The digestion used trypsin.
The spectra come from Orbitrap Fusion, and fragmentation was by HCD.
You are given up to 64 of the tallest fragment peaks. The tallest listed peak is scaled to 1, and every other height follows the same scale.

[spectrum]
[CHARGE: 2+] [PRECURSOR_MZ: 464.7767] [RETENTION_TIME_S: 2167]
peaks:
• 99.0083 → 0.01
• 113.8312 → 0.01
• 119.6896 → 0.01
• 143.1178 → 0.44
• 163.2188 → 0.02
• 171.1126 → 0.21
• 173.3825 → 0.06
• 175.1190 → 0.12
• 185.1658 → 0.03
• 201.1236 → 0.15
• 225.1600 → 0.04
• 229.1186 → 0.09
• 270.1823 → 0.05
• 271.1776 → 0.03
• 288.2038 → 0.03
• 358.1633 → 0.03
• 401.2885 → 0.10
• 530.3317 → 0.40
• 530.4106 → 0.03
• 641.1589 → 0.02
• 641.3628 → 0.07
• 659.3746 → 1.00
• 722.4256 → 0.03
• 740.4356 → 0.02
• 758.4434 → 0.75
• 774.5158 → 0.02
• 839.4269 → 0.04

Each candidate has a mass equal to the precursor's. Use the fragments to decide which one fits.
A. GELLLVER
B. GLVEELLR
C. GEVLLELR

Answer: B
For the b and y ions, the match counts are 1 for A, 8 for B and 4 for C.

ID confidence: confident
Assignments: a2 143.12; b2 171.11; y1 175.12; internal VE-CO 201.12; internal VE 229.12; b3 270.18; y2-NH3 271.18; y2 288.20; internal VEE 358.16; y3 401.29; y4 530.33; y5 659.37; y6-H2O 740.44; y6 758.44